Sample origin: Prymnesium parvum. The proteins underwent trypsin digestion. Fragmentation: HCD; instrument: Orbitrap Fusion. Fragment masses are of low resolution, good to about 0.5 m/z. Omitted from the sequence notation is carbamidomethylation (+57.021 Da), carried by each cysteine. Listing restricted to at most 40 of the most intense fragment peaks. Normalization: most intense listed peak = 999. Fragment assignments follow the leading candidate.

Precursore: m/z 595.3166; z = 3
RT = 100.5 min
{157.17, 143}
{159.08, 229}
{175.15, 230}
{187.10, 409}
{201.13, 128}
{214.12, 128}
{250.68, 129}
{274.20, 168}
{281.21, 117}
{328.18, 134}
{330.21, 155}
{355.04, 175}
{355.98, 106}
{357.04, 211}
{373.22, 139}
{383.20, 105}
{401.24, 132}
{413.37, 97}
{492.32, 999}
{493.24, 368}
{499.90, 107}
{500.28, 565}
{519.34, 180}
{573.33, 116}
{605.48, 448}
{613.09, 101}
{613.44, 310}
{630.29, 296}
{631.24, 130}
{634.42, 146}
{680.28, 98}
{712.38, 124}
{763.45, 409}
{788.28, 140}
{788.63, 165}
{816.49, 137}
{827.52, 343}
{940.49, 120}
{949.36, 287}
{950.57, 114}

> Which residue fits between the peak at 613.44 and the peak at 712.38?
The gap comes to 98.94. The residue that fits is valine (V), residue mass 99.07.

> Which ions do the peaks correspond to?
y1 +R = 175.15; y2 +V = 274.20; y4 +PE = 500.28; y4++ = 250.68; y5 +L = 613.44; y6 +V = 712.38; y6++ = 357.04; y7 +D = 827.52; b5 = 573.33; y1-H2O = 157.17; a2 = 214.12; y8 or b9-NH3 = 940.49

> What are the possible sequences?
QLEDSVATIDVLPEVR (prob. 99%)

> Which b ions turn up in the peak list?
b5.

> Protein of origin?
FMN hydroxy acid dehydrogenase domain-containing protein (AB1Y20_012453, A0AB34ILC0), residues 410 to 425.

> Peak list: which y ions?
y1, y2, y4, y5, y6 and y7.